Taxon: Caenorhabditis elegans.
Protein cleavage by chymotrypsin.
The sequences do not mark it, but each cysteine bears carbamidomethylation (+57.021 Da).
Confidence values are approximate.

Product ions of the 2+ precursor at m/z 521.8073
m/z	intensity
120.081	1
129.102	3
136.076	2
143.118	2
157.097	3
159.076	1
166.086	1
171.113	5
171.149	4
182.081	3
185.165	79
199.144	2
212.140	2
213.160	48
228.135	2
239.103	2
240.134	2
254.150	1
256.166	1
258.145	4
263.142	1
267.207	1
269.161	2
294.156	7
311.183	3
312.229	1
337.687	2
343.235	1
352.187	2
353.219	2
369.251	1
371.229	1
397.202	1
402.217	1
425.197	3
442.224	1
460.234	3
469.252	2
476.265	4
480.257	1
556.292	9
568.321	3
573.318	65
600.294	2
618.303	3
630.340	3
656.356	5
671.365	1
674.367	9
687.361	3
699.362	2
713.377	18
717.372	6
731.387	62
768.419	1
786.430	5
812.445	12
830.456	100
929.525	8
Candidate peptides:
#1 IVVGTPGRML | 0.99
Elemental formula: C46H83N13O12S | Calculated monoisotopic mass: 1041.6005 Da | Precursor mass error: -0.4 ppm | Share of listed intensity explained: 85% | Bonds covered: 7 of 9 | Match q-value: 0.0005 | Source protein: Spliceosome RNA helicase DDX39B homolog (hel-1, Q18212) | Protein positions: 164-173 | Termini: one end was not made by the enzyme
Peak identities: y2 = 263.14, y4 = 476.27, y5 = 573.32, y6 = 674.37, y6^2 = 337.69, y7 = 731.39, y8 = 830.46, y9 = 929.53, b2 = 213.16, b3 = 312.23, b4 = 369.25, y3-NH3 = 402.22, y5-NH3 = 556.29, y6-H2O = 656.36, y7-H2O = 713.38, y8-H2O = 812.45, a2 = 185.17, int VG-CO = 129.10, int VG = 157.10, int GT = 159.08, int VV-CO = 171.15, int VV = 199.14, int VGT-H2O = 240.13, int VVG = 256.17, int VGT = 258.15, int PGR = 311.18, int PGRM = 442.22